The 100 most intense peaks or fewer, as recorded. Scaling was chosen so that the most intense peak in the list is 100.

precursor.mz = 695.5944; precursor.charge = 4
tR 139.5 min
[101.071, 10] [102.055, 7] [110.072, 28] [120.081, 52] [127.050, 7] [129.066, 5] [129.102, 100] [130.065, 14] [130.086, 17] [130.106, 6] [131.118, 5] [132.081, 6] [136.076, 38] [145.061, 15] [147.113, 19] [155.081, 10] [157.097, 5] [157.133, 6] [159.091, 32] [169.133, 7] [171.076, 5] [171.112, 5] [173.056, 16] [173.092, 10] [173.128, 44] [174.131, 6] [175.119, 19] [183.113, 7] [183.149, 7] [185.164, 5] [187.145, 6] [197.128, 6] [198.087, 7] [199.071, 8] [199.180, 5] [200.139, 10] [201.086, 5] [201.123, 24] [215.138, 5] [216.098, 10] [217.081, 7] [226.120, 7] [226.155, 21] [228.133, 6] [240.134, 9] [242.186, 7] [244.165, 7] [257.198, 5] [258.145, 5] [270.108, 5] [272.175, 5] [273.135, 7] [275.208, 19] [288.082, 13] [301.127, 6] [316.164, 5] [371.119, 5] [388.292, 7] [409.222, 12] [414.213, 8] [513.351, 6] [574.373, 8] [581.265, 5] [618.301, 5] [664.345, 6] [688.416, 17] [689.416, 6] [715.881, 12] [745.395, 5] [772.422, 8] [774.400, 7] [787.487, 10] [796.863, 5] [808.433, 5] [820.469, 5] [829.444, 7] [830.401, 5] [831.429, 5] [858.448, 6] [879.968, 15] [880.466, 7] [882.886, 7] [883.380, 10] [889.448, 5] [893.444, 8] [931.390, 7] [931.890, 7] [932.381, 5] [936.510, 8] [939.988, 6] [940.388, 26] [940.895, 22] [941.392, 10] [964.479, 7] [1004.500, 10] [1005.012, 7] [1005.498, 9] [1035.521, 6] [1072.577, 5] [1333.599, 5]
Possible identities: {"N[Deamidated]GDTASPKEYTAGREADDIVNWLKK": "very strong"}
Modified residues: deamidation on N1; Chemical formula: C120H187N33O43; Precursor mass error: +0.9 ppm; Matched intensity: 43%; Bonds covered: 14 of 24; Source protein: Protein disulfide-isomerase (P4HB, P07237); Taxon: Homo sapiens; Order not fixed by the main ion series: N1-G2, T4-K8, T11-A12, G13-D17
Fragment matches:
y_1 +K	147.11
y_2 +K	275.21
y_3 +L	388.29
y_4 +W	574.37
y_5 +N	688.42
y_6 +V	787.49
y_13++	772.42
y_15++ +TA	858.45
y_16++ +Y	939.99
y_17++ +E	1004.50
y_22+++	831.43
b_2 +N[Deamidated]G	173.06
b_3 +D	288.08
b_17++	882.89
b_18++ +D	940.39
y_1-H2O	129.10
y_1-NH3	130.09
y_2-H2O	257.20
b_4-H2O	371.12
b_9-H2O	883.38
b_18-H2O++	931.39
a_2	145.06
int(NWL)	414.21
imm. E	102.06
imm. Y	136.08
imm. W	159.09
y_1-H2O M+1	130.11
y_5 M+1	689.42
b_18-H2O++ M+1	931.89
b_18++ M+1	940.90
b_18++ M+2	941.39

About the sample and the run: The sample originates from Homo sapiens. Recorded for this sample: material: primary fibroblasts; treatment: interleukin 1-beta; extract: cytoplasmic fraction; method: Q Exactive, data-dependent, label-free. The peptides come from proteins digested with trypsin. The experiment used HCD for fragmentation.